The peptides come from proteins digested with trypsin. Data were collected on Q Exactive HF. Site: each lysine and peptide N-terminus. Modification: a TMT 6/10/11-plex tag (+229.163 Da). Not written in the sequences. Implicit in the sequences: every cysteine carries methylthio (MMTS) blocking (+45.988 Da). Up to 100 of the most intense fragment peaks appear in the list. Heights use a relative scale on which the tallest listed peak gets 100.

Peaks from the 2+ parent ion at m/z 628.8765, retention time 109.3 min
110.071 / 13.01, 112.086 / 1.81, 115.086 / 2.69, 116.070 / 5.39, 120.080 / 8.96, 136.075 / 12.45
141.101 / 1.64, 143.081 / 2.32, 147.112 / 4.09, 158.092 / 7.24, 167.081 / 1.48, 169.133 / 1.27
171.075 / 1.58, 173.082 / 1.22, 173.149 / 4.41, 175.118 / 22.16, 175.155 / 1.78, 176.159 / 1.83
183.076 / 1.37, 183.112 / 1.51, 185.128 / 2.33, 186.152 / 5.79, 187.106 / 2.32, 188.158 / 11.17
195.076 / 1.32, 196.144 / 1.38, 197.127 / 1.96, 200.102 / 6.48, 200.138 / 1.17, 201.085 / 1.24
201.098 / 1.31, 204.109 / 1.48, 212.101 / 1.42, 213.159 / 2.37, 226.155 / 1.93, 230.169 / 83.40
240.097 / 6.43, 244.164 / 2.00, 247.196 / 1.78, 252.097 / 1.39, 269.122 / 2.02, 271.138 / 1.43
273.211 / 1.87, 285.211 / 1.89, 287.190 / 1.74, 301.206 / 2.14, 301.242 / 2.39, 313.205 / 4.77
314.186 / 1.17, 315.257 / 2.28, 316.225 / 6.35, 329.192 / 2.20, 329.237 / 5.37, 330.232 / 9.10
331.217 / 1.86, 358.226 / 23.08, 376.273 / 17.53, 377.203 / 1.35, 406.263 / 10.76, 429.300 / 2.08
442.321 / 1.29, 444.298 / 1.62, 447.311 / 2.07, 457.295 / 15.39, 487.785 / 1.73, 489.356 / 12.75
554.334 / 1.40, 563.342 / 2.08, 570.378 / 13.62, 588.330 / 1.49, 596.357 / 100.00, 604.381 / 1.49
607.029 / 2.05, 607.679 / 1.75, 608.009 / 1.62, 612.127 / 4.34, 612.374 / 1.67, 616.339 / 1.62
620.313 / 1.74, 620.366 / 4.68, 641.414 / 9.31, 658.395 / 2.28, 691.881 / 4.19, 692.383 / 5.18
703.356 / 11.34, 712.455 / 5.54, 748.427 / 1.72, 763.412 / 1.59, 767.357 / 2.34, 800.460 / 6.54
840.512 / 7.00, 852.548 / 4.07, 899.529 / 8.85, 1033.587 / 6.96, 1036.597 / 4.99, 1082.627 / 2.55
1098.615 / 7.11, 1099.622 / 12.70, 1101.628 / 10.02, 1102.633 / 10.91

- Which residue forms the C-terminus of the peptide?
  Arginine, written R.

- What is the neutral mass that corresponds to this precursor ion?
  The expression (m/z − 1.00728) × 2 evaluates to 1255.738 Da.

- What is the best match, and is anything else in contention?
  1. QVLAAQLER, confident, 99%

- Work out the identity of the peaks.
  112.086: imm(R-NH3), 158.092: y1-NH3, 175.118: y1, 230.169: tag ion, 271.138: int(AAQ), 330.232: a1, 358.226: b1, 429.300: a2, 457.295: b2, 570.378: b3, 616.339: y5, 620.366: parent-NH3^2, 641.414: b4, 712.455: b5, 800.460: y7, 840.512: b6, 899.529: y8, 1082.627: b8

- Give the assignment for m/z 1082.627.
  m/z: 1082.627 | Ion: b8 | Description: the first 8 residues (QVLAAQLE), charge 1+

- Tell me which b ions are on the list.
  b1, b2, b3, b4, b5, b6 and b8.